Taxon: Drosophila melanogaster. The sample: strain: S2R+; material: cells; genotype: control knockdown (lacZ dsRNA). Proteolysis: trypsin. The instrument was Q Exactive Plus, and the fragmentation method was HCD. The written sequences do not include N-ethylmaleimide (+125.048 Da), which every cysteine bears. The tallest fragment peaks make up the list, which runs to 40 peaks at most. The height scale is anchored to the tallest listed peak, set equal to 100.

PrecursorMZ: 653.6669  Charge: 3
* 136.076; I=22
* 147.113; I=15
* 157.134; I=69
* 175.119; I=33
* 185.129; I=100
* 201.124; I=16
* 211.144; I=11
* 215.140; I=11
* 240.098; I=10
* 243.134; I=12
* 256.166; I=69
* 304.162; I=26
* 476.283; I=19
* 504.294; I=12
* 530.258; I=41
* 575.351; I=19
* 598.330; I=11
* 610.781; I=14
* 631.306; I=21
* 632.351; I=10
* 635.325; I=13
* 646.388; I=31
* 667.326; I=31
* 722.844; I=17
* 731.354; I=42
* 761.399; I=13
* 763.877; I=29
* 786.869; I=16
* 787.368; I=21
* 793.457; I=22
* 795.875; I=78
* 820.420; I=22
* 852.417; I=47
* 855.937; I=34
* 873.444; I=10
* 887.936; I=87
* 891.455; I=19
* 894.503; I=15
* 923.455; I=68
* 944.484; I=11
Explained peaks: a2+ 157.134; y1+ 175.119; b2+ 185.129; int. LE-CO 215.140; int. LE 243.134; b3+ 256.166; y2+ 304.162; y4+ 530.258; y10++ 610.781; y5+ 631.306; y11-CH4SO++ 635.325; y11++ 667.326; y12-NH3++ 722.844; y12++ 731.354; y13-CH4SO++ 763.877; y13-H2O++ 786.869; y13-NH3++ 787.368; y13++ 795.875; y14-CH4SO++ 820.420; y14++ 852.417; y15-CH4SO++ 855.937; y7+ 873.444; y15++ 887.936; y16-CH4SO++ 891.455; y16++ 923.455; y8+ 944.484
Ranking:
1. IAALEQLEM[Oxidation]ANKTPEER (confidence 99%)
PTMs: oxidation on M9
Elemental formula: C82H139N23O30S
Theoretical neutral mass: 1957.9779 Da
Taxon: Drosophila melanogaster
Residues whose order the peaks leave open: E8-M9, N11-K12, P14-E15
Further peaks fit a co-eluting peptide: RIAYQESSQTFAVSTLR (3+, m/z 653.01): y4+ 476.283; b4+ 504.294; y5+ 575.351; b5+ 632.351; y6+ 646.388; b6+ 761.399; y7+ 793.457; y8+ 894.503